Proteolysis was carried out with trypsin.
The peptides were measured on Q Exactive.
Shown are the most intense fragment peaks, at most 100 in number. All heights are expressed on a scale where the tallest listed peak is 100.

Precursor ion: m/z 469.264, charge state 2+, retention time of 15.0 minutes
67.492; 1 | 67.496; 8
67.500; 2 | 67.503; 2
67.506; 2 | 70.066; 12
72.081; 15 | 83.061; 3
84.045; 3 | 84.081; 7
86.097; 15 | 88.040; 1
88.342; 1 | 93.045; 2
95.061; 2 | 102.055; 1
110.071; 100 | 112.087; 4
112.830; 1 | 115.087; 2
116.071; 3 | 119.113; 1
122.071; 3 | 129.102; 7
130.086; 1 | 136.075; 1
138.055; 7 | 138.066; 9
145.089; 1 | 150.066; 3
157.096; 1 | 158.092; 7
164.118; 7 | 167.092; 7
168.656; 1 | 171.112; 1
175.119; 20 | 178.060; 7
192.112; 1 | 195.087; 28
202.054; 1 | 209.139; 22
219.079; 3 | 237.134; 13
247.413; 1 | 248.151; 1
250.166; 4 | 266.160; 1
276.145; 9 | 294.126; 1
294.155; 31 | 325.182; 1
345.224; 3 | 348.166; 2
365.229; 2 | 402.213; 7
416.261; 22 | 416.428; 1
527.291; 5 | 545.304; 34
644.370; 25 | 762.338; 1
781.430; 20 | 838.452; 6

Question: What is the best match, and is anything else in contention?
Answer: VGHVEAGLR (0.99)

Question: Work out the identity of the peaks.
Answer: {"72.081": "immonium V", "84.045": "immonium E-H2O", "86.097": "immonium L/I", "102.055": "immonium E", "110.071": "immonium H", "112.087": "immonium R-NH3", "129.102": "a2", "157.096": "b2", "158.092": "y1-NH3", "167.092": "int. GH-CO", "171.112": "int. GL", "175.119": "y1", "195.087": "int. GH", "209.139": "int. HV-CO", "237.134": "int. HV", "266.160": "a3", "276.145": "b3-H2O", "294.155": "b3", "345.224": "y3", "416.261": "y4", "527.291": "y5-H2O", "545.304": "y5", "644.370": "y6", "781.430": "y7", "838.452": "y8"}

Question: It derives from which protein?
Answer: UDP-N-acetylglucosamine 2-epimerase (non-hydrolyzing) (BG04_2152, A0A0B6ABK2), residues 118 to 126; the same sequence is also encoded elsewhere (other genes: 1).

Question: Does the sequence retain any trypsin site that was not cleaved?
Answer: None.

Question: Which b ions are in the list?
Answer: b2 and b3.

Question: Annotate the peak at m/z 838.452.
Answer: The peak at m/z 838.452 comes from y8, that is, the last 8 residues (GHVEAGLR), charge 1+.